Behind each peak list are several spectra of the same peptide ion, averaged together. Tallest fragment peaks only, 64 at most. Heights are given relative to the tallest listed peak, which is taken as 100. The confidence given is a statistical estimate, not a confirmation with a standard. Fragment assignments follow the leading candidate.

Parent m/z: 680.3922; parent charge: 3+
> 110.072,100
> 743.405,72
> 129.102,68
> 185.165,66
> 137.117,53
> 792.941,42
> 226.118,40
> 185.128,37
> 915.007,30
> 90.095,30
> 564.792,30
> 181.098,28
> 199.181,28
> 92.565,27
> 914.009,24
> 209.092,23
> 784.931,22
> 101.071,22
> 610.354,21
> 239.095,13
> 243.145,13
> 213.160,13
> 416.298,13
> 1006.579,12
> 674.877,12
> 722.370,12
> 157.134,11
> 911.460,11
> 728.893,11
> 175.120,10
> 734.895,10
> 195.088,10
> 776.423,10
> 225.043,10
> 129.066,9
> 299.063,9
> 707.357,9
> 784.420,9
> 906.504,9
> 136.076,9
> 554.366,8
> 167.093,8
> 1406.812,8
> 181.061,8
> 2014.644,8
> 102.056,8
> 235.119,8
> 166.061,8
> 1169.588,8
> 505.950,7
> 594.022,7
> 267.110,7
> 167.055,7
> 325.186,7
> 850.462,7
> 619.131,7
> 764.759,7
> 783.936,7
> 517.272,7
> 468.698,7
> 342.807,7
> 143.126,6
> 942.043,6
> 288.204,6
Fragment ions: imm(Q) at 101.071, imm(E) at 102.056, imm(H) at 110.072, y1-H2O at 129.102, a2 at 185.165, b2 at 213.160, y3 at 416.298, b5 at 554.366, y10²⁺ at 610.354, y11²⁺ at 674.877, y12-NH3²⁺ at 734.895, y12²⁺ at 743.405, y13-H2O²⁺ at 783.936, y13-NH3²⁺ at 784.420, y13²⁺ at 792.941, y15²⁺ at 914.009, y8 at 1006.579
Candidate: LVNKVHEGRPHIQDRIK (90%)
Elemental formula: C89H151N31O24
Calculated monoisotopic mass: 2038.1548 Da
From protein: Carbamoyl phosphate synthase large chain (carB, P00968)
Residues: 990-1006
Organism: Escherichia coli

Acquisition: This one is from Escherichia coli. Fragmentation technique: HCD.